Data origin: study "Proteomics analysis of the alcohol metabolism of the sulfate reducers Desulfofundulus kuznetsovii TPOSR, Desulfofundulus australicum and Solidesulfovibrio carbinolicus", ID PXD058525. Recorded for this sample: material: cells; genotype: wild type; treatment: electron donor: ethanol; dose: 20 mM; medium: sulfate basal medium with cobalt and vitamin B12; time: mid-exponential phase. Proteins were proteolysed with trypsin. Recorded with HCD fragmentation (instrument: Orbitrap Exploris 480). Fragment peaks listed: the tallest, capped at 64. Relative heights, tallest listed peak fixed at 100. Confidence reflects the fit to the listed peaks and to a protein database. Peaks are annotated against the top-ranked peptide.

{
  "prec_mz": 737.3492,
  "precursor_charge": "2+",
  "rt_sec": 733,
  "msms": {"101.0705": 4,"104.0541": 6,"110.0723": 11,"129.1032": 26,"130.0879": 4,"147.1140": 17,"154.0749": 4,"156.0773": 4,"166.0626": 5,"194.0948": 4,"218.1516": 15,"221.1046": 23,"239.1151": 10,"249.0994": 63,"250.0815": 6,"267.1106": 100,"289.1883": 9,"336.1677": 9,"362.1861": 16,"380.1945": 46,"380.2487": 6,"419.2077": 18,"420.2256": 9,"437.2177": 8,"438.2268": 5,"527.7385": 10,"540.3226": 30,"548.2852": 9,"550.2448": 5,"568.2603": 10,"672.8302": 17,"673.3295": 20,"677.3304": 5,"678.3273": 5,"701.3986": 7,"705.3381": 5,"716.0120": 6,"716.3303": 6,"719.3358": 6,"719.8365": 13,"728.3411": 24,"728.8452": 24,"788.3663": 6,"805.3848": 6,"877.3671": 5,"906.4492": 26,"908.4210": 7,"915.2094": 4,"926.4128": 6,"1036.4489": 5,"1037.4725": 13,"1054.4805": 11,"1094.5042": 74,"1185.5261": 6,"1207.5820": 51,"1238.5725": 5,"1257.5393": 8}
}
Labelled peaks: y1 (147.1140), y2 (218.1516), y3 (289.1883), y4 (420.2256), y5 (548.2852), y6 (677.3304), y7 (805.3848), y8 (906.4492), y9 (1037.4725), y10 (1094.5042), y11 (1207.5820), y12(2+) (672.8302), b2 (267.1106), b3 (380.1945), b4 (437.2177), b5 (568.2603), b8 (926.4128), b9 (1054.4805), b9(2+) (527.7385), b10 (1185.5261), y1-H2O (129.1032), y1-NH3 (130.0879), y7-NH3 (788.3663), b2-H2O (249.0994), b3-H2O (362.1861), b4-H2O (419.2077), b5-H2O (550.2448), b9-H2O (1036.4489), a2 (239.1151), parent-H2O(2+) (728.3411), parent-NH3(2+) (728.8452), imm(Q) (101.0705), imm(M) (104.0541), imm(H) (110.0723), y12(2+) M+1 (673.3295)
Best hit: EHLGMTQEQMAAK [0.99]
Elemental formula: C60H100N18O21S2 | Theoretical neutral mass: 1472.6752 Da | Mass error: +5.9 ppm | Intensity explained: 80% | Measured neutral mass: 1472.684 Da